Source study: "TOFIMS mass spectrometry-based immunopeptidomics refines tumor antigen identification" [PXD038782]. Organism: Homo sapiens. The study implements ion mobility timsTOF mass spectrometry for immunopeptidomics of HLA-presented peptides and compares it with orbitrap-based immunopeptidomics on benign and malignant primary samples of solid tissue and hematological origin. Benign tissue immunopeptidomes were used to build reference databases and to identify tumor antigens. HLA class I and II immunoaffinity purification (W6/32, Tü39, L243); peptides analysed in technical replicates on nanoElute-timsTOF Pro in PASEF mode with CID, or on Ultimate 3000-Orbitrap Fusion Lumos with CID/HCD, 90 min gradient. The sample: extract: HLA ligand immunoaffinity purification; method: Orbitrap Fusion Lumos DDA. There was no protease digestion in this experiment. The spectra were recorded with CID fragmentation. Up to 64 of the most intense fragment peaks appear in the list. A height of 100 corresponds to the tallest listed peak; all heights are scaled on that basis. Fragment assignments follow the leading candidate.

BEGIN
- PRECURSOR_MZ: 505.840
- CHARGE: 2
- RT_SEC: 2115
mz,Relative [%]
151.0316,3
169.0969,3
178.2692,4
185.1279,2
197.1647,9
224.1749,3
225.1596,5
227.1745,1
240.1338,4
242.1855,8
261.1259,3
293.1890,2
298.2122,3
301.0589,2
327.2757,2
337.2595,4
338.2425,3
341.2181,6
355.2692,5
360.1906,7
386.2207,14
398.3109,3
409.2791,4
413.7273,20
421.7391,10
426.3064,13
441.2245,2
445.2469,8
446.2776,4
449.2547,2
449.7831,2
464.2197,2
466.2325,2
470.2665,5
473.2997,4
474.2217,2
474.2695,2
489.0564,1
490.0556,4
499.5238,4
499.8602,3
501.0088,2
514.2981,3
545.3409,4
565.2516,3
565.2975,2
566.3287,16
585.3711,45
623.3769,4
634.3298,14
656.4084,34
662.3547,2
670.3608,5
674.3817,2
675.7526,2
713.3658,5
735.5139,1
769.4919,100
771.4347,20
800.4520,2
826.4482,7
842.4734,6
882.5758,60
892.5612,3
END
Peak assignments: 585.3711 (y5+); 293.1890 (y5++); 656.4084 (y6+ +A); 769.4919 (y7+ +I); 882.5758 (y8+ +I); 242.1855 (b2+ +KI); 355.2692 (b3+ +I); 426.3064 (b4+ +A); 735.5139 (b7+ +PLV); 224.1749 (b2-H2O+); 225.1596 (b2-NH3+); 337.2595 (b3-H2O+); 338.2425 (b3-NH3+); 409.2791 (b4-NH3+); 327.2757 (a3+); 398.3109 (a4+); 169.0969 (int. AP); 185.1279 (int. IA); 227.1745 (int. II); 298.2122 (int. IIA)
First choice: KIIAPLVTR
Est. probability: 99%
Elemental formula: C47H87N13O11 | Theoretical neutral mass: 1009.6648 Da | Share of listed intensity explained: 57% | Cleavages seen: 5 of 8 | From protein: Procollagen-lysine,2-oxoglutarate 5-dioxygenase 2 (PLOD2, O00469) | Protein positions: 412-420 | Protein's organism: Homo sapiens | Neutral mass: 1009.665 Da | Order taken from the database: P5-V7, T8-R9